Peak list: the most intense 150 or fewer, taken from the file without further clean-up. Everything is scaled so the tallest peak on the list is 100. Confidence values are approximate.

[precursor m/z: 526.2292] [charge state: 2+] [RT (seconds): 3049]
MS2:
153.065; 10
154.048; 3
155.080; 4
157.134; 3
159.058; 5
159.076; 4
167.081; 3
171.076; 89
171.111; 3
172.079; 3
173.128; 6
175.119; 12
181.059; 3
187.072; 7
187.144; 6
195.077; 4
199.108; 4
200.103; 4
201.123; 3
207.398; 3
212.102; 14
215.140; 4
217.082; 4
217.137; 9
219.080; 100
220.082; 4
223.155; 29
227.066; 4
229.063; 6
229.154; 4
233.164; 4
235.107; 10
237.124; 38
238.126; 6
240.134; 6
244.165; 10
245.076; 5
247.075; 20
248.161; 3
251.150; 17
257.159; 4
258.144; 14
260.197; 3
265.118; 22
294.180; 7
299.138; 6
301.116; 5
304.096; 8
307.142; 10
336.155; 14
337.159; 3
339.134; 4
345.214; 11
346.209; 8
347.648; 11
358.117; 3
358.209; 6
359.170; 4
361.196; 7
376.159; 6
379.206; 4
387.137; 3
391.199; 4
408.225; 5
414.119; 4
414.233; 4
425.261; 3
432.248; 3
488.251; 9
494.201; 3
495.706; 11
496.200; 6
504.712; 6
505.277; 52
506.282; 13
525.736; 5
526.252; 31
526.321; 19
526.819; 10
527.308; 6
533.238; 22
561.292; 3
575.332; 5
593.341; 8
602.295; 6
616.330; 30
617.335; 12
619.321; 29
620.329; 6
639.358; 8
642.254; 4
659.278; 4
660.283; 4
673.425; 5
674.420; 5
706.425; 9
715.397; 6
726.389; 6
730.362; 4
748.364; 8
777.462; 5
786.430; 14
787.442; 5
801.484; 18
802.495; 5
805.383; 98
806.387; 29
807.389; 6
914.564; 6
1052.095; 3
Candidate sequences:
  DMGENPNFK (0.99)
Modifications: none
Elemental formula: C44H66N12O16S
Calculated mass: 1050.4440 Da
Precursor error: -0.2 ppm
Bond coverage: 6 of 8
Precursor neutral mass: 1050.444 Da
Specificity: one end was not made by the enzyme
Order not shown by the fragments: D1-M2, F8-K9
Interpreted peaks: a2 219.080 | a2 isotope 220.082 | b2-H2O 229.063 | b2 247.075 | y2 294.180 | internal GEN 301.116 | b3 304.096 | internal PNF 359.170 | y3-NH3 391.199 | y3 408.225 | y4-NH3 488.251 | y4 505.277 | y4 isotope 506.282 | y5-NH3 602.295 | y5 619.321 | y5 isotope 620.329 | y6 748.364 | y7 805.383 | y7 isotope 806.387 | y7 2nd isotope 807.389

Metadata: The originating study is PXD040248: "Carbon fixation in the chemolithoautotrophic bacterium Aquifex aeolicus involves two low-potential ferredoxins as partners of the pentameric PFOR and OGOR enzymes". The biological material was derived from Aquifex aeolicus. Sample details: strain: VF5; material: cells; medium: SME mineral medium with thiosulfate under H2/CO2; time: late exponential phase; extract: total protein extract (5% SDS), S-Trap digestion. The proteins had been digested by trypsin. Acquired on Q Exactive with HCD.